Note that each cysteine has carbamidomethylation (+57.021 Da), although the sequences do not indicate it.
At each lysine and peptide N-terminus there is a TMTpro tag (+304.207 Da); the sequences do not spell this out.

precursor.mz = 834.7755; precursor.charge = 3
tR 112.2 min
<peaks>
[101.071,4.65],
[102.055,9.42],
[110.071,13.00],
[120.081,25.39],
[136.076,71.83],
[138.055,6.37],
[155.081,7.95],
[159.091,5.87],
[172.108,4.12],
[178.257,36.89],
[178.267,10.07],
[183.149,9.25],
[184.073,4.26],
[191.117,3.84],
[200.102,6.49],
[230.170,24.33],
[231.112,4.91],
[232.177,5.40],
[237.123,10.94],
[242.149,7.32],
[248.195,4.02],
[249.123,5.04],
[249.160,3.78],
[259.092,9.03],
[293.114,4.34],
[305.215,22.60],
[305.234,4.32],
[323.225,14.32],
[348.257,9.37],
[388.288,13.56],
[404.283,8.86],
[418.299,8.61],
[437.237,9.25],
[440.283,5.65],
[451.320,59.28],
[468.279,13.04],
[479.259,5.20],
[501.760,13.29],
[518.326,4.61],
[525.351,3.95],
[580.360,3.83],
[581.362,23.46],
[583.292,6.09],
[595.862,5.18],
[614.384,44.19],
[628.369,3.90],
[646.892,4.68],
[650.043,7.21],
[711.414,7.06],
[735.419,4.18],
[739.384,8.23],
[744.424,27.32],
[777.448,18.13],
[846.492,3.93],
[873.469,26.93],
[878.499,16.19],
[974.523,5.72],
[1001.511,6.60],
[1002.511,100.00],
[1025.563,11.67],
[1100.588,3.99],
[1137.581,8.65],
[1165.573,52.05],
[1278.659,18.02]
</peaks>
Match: YLYEEYLQAFTYYK
Probability correct: 0.99
Close rivals: none
Modified residues: only the fixed ones | Monoisotopic mass: 2501.3016 Da | Mass error: +1.2 ppm | Share of listed intensity explained: 66% | Cleavages seen: 12 of 13 | Source protein: ATP-binding cassette sub-family D member 3 (Abcd3, P55096) | Organism: Mus musculus | Order not shown by the fragments: Q8-A9
Peaks accounted for:
101.071	immonium Q
102.055	immonium E
120.081	immonium F
136.076	immonium Y
172.108	int QA-CO
200.102	int QA
231.112	int FT-H2O
242.149	int LQ
249.123	int FT
259.092	int EE
293.114	int YE
305.215	intact tag
440.283	a1
451.320	y1
468.279	b1
581.362	b2
614.384	y2
744.424	b3
777.448	y3
873.469	b4
878.499	y4
1002.511	b5
1025.563	y5
1137.581	a6
1165.573	b6
1278.659	b7

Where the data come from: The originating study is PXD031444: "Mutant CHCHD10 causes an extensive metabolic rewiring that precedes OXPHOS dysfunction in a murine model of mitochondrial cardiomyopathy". The origin of the sample is Mus musculus. Recorded for this sample: material: heart. Peptides were generated by digestion with trypsin. Acquisition: HCD on Orbitrap Fusion Lumos.